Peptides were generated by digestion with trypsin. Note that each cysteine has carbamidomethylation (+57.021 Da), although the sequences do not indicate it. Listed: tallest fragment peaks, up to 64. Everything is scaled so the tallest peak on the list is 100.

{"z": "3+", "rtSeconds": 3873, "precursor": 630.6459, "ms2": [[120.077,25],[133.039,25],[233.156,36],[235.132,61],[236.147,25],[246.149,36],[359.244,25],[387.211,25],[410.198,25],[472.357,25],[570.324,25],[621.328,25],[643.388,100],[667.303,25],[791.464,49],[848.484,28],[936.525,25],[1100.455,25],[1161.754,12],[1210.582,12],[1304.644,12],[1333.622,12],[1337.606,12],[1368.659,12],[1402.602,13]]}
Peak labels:
246.149	y(2)
359.244	y(3)
643.388	y(6)
410.198	b(3)
1100.455	b(10)
387.211	y(7)-17^2+
235.132	a(2)
120.077	immonium F
133.039	immonium C(cam)
Candidate peptides:
1. YVFITGCDSGFGNLLAR | probable, 90%
Modified residues: only the fixed ones; Formula: C85H128N22O25S; Error: +0.9 ppm; Neutral mass: 1888.916 Da; Order not fixed by the main ion series: Y1-F3, I4-G10, G12-L14, A16-R17